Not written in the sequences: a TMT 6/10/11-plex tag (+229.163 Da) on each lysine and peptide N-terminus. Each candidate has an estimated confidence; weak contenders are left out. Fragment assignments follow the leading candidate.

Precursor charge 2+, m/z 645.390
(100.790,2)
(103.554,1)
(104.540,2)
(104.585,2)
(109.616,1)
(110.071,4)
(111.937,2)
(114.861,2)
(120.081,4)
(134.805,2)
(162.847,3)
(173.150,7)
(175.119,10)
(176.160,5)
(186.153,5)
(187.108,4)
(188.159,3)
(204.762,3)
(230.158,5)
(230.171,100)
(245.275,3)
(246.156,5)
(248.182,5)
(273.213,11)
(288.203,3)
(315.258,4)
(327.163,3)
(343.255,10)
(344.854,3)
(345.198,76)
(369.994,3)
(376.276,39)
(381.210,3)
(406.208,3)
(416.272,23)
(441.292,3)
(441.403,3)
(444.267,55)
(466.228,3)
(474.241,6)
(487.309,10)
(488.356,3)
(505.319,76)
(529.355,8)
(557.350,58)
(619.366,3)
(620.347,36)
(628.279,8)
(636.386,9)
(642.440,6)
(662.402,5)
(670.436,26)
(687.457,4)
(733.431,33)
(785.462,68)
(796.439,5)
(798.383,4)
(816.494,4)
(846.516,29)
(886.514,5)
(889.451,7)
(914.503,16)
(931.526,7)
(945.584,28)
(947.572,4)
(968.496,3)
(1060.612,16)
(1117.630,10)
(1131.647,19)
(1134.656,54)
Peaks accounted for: [(376.276, "y1 +K"), (505.319, "y2 +E"), (620.347, "y3 +D"), (733.431, "y4 +L"), (846.516, "y5 +L"), (945.584, "y6 +V"), (345.198, "b1 +D"), (444.267, "b2 +V"), (557.350, "b3 +L"), (670.436, "b4 +L"), (785.462, "b5 +D"), (914.503, "b6 +E"), (487.309, "y2-H2O"), (416.272, "a2"), (529.355, "a3"), (642.440, "a4"), (886.514, "a6"), (636.386, "prec-H2O++"), (230.171, "cleaved tag")]
Possible sequences: {"DVLLDEK": "very high"}
Modifications: only the fixed ones
Elemental formula: C52[13C]8H102N10[15N]2O18
Calculated monoisotopic mass: 1288.7644 Da
Protein's organism: Canis lupus
Observed mass: 1288.765 Da
Order not shown by the fragments: none

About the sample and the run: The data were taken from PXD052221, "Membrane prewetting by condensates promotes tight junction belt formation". The sample was prepared from Canis lupus familiaris. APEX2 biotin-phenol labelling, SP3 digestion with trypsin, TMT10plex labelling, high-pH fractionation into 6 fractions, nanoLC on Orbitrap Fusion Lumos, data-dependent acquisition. Conditions of this sample: strain: MDCK-II. The proteins were cleaved with trypsin. The spectra were recorded on Orbitrap Fusion Lumos.